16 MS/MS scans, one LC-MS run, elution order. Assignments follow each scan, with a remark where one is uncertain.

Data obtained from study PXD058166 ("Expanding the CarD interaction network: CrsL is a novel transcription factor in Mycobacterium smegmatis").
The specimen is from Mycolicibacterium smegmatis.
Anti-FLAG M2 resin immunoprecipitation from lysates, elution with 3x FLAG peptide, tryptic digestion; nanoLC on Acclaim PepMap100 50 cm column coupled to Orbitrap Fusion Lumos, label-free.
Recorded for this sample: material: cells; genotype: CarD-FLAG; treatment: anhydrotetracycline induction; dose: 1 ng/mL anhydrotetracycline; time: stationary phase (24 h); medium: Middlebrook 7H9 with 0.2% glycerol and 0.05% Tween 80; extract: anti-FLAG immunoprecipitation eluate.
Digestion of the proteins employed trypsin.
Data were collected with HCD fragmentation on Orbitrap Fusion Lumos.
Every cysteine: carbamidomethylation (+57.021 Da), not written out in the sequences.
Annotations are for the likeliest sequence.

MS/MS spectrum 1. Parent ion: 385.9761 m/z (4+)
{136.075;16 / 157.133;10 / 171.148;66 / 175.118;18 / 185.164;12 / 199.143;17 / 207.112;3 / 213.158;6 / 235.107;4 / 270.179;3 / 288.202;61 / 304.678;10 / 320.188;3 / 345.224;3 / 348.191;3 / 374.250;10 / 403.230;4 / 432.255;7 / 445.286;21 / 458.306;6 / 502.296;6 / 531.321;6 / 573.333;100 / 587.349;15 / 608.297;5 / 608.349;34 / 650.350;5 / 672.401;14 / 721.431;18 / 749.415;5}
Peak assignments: 136.075 -> imm. Y; 175.118 -> y1; 304.678 -> y5^2; 348.191 -> internal-YAL; 374.250 -> y3; 445.286 -> y4; 608.297 -> b6; 608.349 -> y5; 721.431 -> y6
Proposed peptide: ASSKYALVIYAAKR (prob. 0.90)
Calculated mass: 1539.8773 Da
Backbone bonds with an ion: 6 of 13
Order not fixed by the main ion series: A1-A6, L7-V8, A12-K13

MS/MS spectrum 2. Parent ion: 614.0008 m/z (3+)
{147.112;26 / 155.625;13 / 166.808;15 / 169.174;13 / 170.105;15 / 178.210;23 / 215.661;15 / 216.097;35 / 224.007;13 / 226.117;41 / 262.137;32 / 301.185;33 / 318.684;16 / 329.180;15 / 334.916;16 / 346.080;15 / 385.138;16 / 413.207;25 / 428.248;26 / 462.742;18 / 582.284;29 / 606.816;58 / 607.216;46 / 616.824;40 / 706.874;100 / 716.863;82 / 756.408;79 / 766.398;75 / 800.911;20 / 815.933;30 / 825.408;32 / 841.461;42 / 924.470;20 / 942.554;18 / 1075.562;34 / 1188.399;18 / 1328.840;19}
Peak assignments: 216.097 -> b3; 301.185 -> a4; 329.180 -> b4; 428.248 -> b5; 606.816 -> y11^2; 706.874 -> y13^2; 756.408 -> y14^2; 841.461 -> y16^2; 1075.562 -> y10
Proposed peptide: SAGLVTVHGDATKSDILR (prob. 0.90)
Calculated mass: 1838.9850 Da
Backbone bonds with an ion: 6 of 17
Order not fixed by the main ion series: S1-A2, T6-V7, G9-R18

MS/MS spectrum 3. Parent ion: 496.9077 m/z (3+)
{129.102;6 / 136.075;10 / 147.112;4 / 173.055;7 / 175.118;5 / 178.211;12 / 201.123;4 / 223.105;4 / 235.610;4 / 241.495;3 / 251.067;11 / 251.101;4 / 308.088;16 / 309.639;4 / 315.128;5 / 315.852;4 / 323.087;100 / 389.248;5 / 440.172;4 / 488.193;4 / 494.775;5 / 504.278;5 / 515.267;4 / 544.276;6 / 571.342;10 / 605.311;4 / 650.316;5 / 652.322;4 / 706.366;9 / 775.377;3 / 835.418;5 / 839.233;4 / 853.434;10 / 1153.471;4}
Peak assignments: 173.055 -> b2; 175.118 -> y1; 389.248 -> y3; 504.278 -> y4; 544.276 -> y9^2; 650.316 -> y11-17^2; 706.366 -> y6; 835.418 -> y7-18; 853.434 -> y7
Proposed peptide: DGQTPHFTTDLTR (prob. 0.99)
Calculated mass: 1487.7005 Da
Backbone bonds with an ion: 7 of 12
Order not fixed by the main ion series: D1-G2, Q3-T4, P5-H6, L11-T12

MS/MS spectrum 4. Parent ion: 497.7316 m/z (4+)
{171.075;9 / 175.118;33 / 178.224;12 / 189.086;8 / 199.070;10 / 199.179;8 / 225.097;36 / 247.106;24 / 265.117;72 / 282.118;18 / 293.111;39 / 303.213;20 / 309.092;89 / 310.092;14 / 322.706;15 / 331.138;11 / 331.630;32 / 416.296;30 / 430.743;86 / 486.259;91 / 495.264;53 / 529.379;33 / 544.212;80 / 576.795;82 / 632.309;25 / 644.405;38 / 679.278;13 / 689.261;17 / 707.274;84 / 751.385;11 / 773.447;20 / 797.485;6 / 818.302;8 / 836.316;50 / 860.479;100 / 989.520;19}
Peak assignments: 175.118 -> y1; 225.097 -> b2; 265.117 -> internal-YE-28; 282.118 -> b3; 293.111 -> internal-YE; 303.213 -> y2; 322.706 -> y5^2; 416.296 -> y3; 430.743 -> y7^2; 486.259 -> y8-18^2; 495.264 -> y8^2; 529.379 -> y4; 544.212 -> b5; 576.795 -> y9^2; 632.309 -> y10-18^2; 644.405 -> y5; 679.278 -> a6; 689.261 -> b6-18; 707.274 -> b6; 773.447 -> y6; 818.302 -> b7-18; 836.316 -> b7; 860.479 -> y7; 989.520 -> y8
Proposed peptide: SHGFDYEYESEDLLKR (prob. 0.99)
Calculated mass: 1986.8959 Da
Backbone bonds with an ion: 13 of 15
Order not fixed by the main ion series: S1-H2, F4-D5

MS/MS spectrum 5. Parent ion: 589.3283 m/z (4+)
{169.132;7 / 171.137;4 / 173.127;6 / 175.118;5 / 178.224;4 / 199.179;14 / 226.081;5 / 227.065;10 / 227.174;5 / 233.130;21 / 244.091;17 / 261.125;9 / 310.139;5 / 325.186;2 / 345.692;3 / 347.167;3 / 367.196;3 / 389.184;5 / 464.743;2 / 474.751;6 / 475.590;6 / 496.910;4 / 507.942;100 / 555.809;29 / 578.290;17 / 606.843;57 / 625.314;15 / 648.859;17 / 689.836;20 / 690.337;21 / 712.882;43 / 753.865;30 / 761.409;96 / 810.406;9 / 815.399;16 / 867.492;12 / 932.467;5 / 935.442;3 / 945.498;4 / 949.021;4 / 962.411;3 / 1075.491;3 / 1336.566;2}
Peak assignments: 173.127 -> a2; 175.118 -> y1; 464.743 -> b8-17^2; 555.809 -> y10^2; 648.859 -> y12^2; 867.492 -> y16^2; 945.498 -> b8; 949.021 -> b18^2
Proposed peptide: VTEKYPVQLSVPSAIGRAPWR (prob. 0.90)
Calculated mass: 2353.2906 Da
Backbone bonds with an ion: 6 of 20
Order not fixed by the main ion series: V1-Y5, P6-Q8, S10-V11, P12-A18, P19-W20

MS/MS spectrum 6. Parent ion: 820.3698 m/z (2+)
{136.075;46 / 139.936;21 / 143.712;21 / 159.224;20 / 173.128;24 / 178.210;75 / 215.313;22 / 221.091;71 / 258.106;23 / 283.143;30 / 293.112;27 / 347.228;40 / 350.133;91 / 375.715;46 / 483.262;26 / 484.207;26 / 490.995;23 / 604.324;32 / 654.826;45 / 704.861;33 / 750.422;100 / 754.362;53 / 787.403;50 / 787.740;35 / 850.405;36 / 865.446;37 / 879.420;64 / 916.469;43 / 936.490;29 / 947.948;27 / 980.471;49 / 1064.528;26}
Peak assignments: 136.075 -> imm. Y; 221.091 -> b2; 258.106 -> internal-GAE; 347.228 -> y3; 350.133 -> b3; 604.324 -> y6; 879.420 -> y9; 916.469 -> y10-64; 980.471 -> y10
Proposed peptide: YGEYFTGAM(ox)GAESIK (prob. 0.90)
Calculated mass: 1638.7236 Da
Backbone bonds with an ion: 6 of 14
Order not fixed by the main ion series: Y1-G2, Y4-F5, G7-M9, G10-E12, S13-K15

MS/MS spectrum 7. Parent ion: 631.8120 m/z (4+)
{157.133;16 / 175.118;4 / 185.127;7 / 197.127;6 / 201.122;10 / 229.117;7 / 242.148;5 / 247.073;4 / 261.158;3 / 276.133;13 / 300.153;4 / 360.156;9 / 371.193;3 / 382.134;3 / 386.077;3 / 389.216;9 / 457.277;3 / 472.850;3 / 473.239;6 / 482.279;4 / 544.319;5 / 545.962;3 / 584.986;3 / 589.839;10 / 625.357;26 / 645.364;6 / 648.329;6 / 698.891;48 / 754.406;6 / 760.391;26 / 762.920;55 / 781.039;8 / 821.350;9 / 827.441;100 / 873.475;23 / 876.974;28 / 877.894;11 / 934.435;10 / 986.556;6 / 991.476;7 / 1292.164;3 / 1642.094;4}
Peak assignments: 157.133 -> a2; 175.118 -> y1; 185.127 -> b2; 300.153 -> b3; 821.350 -> y14^2; 877.894 -> y15^2; 934.435 -> y16^2
Proposed peptide: ALDMLLILHADHEQNCSTSTVR (prob. 0.90)
Calculated mass: 2523.2210 Da
Backbone bonds with an ion: 6 of 21
Order not fixed by the main ion series: A1-L2, M4-L6, H9-V21
Another precursor seems to contribute: GAFLIDTNGVVR, 2+, precursor 631.35. Ions: 276.133 -> b3; 389.216 -> b4; 544.319 -> y5; 645.364 -> y6; 760.391 -> y7; 873.475 -> y8; 986.556 -> y9

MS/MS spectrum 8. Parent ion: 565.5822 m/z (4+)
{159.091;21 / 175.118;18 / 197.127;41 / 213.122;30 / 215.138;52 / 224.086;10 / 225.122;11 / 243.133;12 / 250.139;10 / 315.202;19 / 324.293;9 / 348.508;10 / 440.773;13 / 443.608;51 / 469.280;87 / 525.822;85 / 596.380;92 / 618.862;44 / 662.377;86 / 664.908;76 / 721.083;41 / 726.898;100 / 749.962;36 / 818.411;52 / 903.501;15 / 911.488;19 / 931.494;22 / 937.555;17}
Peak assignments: 175.118 -> y1; 443.608 -> y11^3; 596.380 -> y10^2; 664.908 -> y11^2; 749.962 -> y13^2; 818.411 -> b8; 903.501 -> a9; 931.494 -> b9
Proposed peptide: RVGLDGYGLHIIERVPLPVR (prob. 0.90)
Calculated mass: 2258.3012 Da
Backbone bonds with an ion: 5 of 19
Order not fixed by the main ion series: R1-Y7, I11-V19

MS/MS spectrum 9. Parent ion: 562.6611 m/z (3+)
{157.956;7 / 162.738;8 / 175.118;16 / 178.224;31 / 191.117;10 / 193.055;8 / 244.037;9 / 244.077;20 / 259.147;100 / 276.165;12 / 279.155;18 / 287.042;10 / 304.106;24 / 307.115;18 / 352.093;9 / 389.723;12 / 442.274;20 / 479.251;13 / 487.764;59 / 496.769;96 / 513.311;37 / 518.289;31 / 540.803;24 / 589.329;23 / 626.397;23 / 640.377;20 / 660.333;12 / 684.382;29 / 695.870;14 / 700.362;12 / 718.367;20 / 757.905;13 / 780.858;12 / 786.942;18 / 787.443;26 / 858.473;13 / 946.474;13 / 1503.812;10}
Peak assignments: 175.118 -> y1; 191.117 -> b4-17^2; 442.274 -> y4; 513.311 -> y5; 626.397 -> y6; 640.377 -> b6; 787.443 -> b7; 858.473 -> b8
Proposed peptide: RIGAIEFATTIAPGLR (prob. 0.90)
Calculated mass: 1684.9624 Da
Backbone bonds with an ion: 7 of 15
Order not fixed by the main ion series: R1-E6, P13-L15

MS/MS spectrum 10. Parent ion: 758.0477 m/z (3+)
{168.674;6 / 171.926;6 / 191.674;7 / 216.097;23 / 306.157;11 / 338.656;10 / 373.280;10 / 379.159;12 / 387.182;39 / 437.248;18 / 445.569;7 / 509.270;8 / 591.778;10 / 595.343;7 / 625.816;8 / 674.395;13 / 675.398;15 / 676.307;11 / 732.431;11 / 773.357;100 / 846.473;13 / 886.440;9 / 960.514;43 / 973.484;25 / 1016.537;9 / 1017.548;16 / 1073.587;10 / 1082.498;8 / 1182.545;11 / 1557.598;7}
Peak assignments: 216.097 -> b2; 306.157 -> y2; 338.656 -> y6^2; 379.159 -> b3; 387.182 -> y7^2; 595.343 -> internal-PDAVVL; 676.307 -> y6; 773.357 -> y7; 886.440 -> y8
Proposed peptide: SQYPDAVVLPGATSLPPASDMR (prob. 0.90)
Calculated mass: 2271.1205 Da
Backbone bonds with an ion: 6 of 21
Order not fixed by the main ion series: S1-Q2, P4-S14, P17-D20, M21-R22

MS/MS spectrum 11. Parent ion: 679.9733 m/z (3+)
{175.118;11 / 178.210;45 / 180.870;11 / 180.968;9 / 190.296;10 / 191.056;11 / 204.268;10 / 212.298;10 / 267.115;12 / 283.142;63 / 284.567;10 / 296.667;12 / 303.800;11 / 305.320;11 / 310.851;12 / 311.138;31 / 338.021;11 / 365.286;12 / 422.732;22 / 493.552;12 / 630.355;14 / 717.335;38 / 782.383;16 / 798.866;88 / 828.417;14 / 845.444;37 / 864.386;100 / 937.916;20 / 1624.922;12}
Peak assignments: 175.118 -> y1; 283.142 -> a2; 311.138 -> b2; 422.732 -> y7^2; 717.335 -> y12^2; 798.866 -> y13^2; 864.386 -> y14^2; 937.916 -> y15^2
Proposed peptide: YFMYMEDVDLGDRLDR (prob. 0.90)
Calculated mass: 2036.8972 Da
Backbone bonds with an ion: 6 of 15
Order not fixed by the main ion series: M5-D9, L10-D15

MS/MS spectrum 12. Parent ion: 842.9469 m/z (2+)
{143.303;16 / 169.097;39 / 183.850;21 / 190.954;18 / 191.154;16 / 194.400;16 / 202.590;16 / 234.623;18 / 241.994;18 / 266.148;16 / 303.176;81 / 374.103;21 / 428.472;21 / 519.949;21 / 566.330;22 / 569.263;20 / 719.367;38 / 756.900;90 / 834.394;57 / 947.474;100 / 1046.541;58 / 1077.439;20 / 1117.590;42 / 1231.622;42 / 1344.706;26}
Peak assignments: 169.097 -> internal-PA; 303.176 -> y2; 566.330 -> internal-PALNAV; 719.367 -> y6; 756.900 -> y14^2; 834.394 -> y7; 947.474 -> y8; 1046.541 -> y9; 1117.590 -> y10; 1231.622 -> y11; 1344.706 -> y12
Proposed peptide: ATPALNAVLDSLTDQR (prob. 0.99)
Calculated mass: 1683.8792 Da
Backbone bonds with an ion: 9 of 15
Order not fixed by the main ion series: A1-T2, P3-A4, S11-D14, Q15-R16

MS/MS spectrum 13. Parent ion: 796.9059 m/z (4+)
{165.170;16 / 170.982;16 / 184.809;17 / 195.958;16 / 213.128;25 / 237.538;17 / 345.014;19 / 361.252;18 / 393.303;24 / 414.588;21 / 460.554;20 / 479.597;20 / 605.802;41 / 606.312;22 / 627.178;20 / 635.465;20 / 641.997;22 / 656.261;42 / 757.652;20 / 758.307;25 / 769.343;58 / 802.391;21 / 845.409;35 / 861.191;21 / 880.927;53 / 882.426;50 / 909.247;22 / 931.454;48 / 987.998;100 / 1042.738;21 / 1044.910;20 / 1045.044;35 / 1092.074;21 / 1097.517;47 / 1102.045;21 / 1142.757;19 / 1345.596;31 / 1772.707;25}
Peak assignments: 605.802 -> b11^2; 656.261 -> b6; 769.343 -> b7; 845.409 -> y16^2; 880.927 -> y17^2; 882.426 -> b8; 931.454 -> y18^2; 987.998 -> y19^2; 1097.517 -> b10
Proposed peptide: RDPGDDLLSQIITASESGATGEPLTDRELK (prob. 0.90)
Calculated mass: 3183.5895 Da
Backbone bonds with an ion: 8 of 29
Order not fixed by the main ion series: R1-D6, S9-Q10, S15-K30

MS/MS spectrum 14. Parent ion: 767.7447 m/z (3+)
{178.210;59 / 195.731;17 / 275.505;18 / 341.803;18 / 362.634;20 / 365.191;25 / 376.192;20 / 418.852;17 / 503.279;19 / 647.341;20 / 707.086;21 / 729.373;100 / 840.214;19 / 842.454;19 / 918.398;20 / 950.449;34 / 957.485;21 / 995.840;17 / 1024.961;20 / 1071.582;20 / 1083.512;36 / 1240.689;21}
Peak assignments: 365.191 -> y6^2; 503.279 -> y4; 729.373 -> y6; 842.454 -> y7; 957.485 -> y8
Proposed peptide: AKFTALLEEIDLDIPEELNK (prob. 0.60)

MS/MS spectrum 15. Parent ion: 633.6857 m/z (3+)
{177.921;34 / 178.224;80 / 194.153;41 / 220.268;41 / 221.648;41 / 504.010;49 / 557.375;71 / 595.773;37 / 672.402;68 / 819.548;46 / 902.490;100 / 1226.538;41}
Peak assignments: 557.375 -> y5; 672.402 -> y6; 902.490 -> y8
Proposed peptide: ATVLAIADELTEDGLVLR (prob. 0.60)

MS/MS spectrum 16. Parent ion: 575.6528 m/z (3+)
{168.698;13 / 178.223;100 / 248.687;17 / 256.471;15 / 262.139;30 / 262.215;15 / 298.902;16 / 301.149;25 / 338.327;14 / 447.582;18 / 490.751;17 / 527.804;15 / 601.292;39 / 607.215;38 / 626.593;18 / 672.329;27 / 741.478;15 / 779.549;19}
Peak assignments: 301.149 -> y5^2; 601.292 -> y5; 672.329 -> y6
Proposed peptide: ATLIDVIDVLAPVDDR (prob. 0.60)